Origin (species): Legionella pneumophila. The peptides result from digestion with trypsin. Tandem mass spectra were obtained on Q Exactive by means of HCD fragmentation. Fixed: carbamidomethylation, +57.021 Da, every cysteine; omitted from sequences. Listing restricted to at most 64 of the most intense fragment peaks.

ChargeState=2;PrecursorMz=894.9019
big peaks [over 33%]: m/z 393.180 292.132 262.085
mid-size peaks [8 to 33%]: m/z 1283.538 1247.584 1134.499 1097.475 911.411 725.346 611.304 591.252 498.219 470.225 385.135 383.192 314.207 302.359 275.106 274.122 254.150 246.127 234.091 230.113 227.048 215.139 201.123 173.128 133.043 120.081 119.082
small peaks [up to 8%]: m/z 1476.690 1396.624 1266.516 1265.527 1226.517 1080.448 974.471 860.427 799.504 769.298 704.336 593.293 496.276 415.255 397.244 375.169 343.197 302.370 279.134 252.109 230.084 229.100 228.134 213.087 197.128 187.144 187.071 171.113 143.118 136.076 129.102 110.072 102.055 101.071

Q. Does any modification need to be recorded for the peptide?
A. No, none to report.

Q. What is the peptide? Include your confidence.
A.
1. DPDGLLNGEGEEGITCL (0.99)

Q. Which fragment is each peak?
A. [(292.132, "y2 +CL"), (393.180, "y3 +T"), (213.087, "b2 +DP"), (385.135, "b4 +DG"), (498.219, "b5 +L"), (611.304, "b6 +L"), (725.346, "b7 +N"), (911.411, "b9 +GE"), (1097.475, "b11 +GE"), (1226.517, "b12 +E"), (1283.538, "b13 +G"), (1396.624, "b14 +I"), (274.122, "y2-H2O"), (375.169, "y3-H2O"), (593.293, "b6-H2O"), (1080.448, "b11-NH3"), (1265.527, "b13-H2O"), (1266.516, "b13-NH3"), (470.225, "a5"), (383.192, "PDGL internal"), (496.276, "PDGLL internal"), (102.055, "immonium E"), (133.043, "immonium C(cam)")]